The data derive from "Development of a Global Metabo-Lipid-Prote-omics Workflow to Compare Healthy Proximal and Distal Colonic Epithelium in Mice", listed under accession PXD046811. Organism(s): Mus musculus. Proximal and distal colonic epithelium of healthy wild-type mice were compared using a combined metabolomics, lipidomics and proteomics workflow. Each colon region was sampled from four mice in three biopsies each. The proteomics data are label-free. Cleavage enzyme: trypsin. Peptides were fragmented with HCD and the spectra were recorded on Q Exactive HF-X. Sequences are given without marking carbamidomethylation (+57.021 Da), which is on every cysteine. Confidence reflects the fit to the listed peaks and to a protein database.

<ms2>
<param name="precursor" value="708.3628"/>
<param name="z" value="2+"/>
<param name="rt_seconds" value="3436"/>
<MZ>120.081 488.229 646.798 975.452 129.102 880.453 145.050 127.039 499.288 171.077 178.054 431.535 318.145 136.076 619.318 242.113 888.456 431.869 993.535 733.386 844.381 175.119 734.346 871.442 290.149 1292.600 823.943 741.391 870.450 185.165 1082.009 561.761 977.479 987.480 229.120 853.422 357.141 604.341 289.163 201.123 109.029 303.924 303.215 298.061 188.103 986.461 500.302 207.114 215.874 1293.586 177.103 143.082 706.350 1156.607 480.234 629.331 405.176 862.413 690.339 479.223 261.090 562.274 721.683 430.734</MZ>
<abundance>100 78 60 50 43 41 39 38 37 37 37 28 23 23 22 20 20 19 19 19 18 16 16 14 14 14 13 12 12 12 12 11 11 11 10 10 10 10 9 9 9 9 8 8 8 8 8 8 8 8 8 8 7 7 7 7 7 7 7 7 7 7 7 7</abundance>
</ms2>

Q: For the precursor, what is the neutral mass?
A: By the relation M = (m/z − 1.00728) × 2, M is 1414.711 Da.

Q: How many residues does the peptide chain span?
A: The peptide is 12 residues long.

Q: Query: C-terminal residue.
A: It is arginine (R).

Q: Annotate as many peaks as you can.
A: [(175.119, "y1"), (303.215, "y2"), (604.341, "y5"), (733.386, "y6"), (880.453, "y7"), (993.535, "y8"), (1156.607, "y9"), (629.331, "y10^2+"), (242.113, "b3-H2O"), (405.176, "b4-H2O"), (120.081, "imm(F)"), (136.076, "imm(Y)")]

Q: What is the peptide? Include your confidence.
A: ASTYLFEATEKR - 99%

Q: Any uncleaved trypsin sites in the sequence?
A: 1, namely after K11.

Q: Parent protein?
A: Calcium-activated chloride channel regulator 4A (Clca4a, Q6Q473), residues 60 to 71 (not unique: other genes encoding it, 2).

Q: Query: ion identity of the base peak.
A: The peak at m/z 120.081 belongs to imm(F), i.e. the immonium ion of phenylalanine.

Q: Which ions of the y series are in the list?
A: y1, y2, y5, y6, y7, y8, y9 and y10.